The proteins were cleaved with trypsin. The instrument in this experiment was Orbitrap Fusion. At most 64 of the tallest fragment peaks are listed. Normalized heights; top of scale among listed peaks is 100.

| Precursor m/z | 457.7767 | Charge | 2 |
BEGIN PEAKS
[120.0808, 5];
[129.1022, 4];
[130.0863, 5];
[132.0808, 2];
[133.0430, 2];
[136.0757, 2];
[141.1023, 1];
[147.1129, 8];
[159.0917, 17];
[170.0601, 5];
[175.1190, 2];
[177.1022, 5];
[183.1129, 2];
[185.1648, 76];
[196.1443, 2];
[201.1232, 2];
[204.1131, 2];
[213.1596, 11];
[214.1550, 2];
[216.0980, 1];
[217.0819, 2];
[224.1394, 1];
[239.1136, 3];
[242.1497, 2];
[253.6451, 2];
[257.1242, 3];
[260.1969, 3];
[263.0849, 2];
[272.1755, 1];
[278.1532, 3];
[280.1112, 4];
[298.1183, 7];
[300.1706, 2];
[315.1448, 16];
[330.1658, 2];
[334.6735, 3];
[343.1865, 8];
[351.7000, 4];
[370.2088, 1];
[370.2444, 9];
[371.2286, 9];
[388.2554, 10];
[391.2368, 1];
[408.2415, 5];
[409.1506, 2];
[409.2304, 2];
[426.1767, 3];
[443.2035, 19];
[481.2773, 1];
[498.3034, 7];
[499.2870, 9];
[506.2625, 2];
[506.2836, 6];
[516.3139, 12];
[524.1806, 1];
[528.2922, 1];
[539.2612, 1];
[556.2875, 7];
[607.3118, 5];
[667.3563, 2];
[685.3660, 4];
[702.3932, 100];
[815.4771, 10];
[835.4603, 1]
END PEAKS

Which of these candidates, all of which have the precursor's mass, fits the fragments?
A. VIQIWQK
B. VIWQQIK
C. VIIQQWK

B: VIWQQIK. Matches (b and y ions) = 6 for A, 9 for B and 6 for C.

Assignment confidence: confident, 99%
Annotation: 147.1129 = y1, 260.1969 = y2, 388.2554 = y3, 516.3139 = y4, 702.3932 = y5, 351.7000 = y5++, 815.4771 = y6, 408.2415 = y6++, 213.1596 = b2, 129.1022 = y1-H2O, 130.0863 = y1-NH3, 370.2444 = y3-H2O, 371.2286 = y3-NH3, 498.3034 = y4-H2O, 499.2870 = y4-NH3, 685.3660 = y5-NH3, 343.1865 = y5-NH3++, 185.1648 = a2, 214.1550 = internal-QI-CO, 242.1497 = internal-QI, 257.1242 = internal-QQ, 272.1755 = internal-IW-CO, 300.1706 = internal-IW, 315.1448 = internal-WQ, 370.2088 = internal-QQI, 443.2035 = internal-WQQ, 556.2875 = internal-IWQQ, 159.0917 = Imm-W